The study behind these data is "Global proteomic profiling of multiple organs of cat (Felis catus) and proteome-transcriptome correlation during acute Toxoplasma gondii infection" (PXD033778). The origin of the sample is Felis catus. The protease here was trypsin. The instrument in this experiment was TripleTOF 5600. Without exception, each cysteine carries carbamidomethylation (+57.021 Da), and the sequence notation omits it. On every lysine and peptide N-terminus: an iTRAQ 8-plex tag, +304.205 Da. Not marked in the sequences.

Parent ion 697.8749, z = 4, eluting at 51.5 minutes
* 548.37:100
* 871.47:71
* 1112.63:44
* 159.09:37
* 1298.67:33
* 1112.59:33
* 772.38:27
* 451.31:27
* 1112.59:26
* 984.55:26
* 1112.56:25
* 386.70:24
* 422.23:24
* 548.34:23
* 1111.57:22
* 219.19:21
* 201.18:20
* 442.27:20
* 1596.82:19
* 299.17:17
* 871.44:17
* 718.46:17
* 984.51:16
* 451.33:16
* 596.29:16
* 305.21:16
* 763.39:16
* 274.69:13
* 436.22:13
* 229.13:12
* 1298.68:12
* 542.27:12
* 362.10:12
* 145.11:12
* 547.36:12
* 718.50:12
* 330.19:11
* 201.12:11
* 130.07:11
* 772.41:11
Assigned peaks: {"159.09": "immonium W", "274.69": "y2(2+)", "299.17": "int LNA", "305.21": "cleaved tag", "362.10": "int MDD", "386.70": "b4(2+)", "442.27": "b1", "451.31": "y1", "548.37": "y2", "718.46": "y4", "763.39": "b10(2+)", "772.38": "b4", "871.47": "b5", "984.55": "b6", "1112.56": "b17-NH3(2+)", "1112.59": "b7", "1298.68": "b8", "1596.82": "b11"}
Putative IDs:
1) HTDNVIQWLNAMDDIGLPK, probability 99%
Mods: only the fixed ones
Formula: C110[13C]14H198N32[15N]2O36S
Calculated mass: 2787.4839 Da
Precursor mass error: -4.8 ppm
Explained intensity: 56%
Backbone bonds with an ion: 11 of 18
From protein: IQ motif containing GTPase activating protein 1 (IQGAP1, A0ABI7Y4J9)
Residues: 112-130
Species: Felis catus
Stretches of unproven order: T2-N4, L9-N10, M12-I15, G16-L17